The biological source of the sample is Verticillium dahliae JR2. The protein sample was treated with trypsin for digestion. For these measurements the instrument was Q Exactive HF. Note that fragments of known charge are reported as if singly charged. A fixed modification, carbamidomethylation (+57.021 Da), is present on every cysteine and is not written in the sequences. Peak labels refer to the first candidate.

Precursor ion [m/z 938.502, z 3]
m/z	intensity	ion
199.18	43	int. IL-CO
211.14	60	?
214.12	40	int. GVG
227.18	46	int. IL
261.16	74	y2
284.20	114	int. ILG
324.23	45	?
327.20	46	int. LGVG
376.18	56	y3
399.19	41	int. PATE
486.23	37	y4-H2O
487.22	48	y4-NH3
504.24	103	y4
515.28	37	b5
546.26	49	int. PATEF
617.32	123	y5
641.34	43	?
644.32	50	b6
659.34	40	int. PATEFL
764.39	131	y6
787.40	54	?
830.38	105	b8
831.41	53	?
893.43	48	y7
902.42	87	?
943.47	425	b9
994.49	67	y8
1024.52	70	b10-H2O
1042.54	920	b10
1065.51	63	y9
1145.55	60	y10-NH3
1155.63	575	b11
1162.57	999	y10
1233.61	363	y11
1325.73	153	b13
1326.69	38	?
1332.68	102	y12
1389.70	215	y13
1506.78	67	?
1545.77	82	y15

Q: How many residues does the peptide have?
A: Residue count: 27.

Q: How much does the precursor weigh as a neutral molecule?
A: Evaluating 3 × (m/z − 1.00728) gives 2812.484 Da.

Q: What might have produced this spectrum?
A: DGTKLEADLVILGVGVAPATEFLQDNK
Conf.: 0.99

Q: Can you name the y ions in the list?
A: y2, y3, y4, y5, y6, y7, y8, y9, y10, y11, y12, y13 and y15.

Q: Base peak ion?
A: m/z 1162.57, ion y10, the last 10 residues (PATEFLQDNK), charge 1+.

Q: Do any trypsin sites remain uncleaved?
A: 1 skipped, after K4.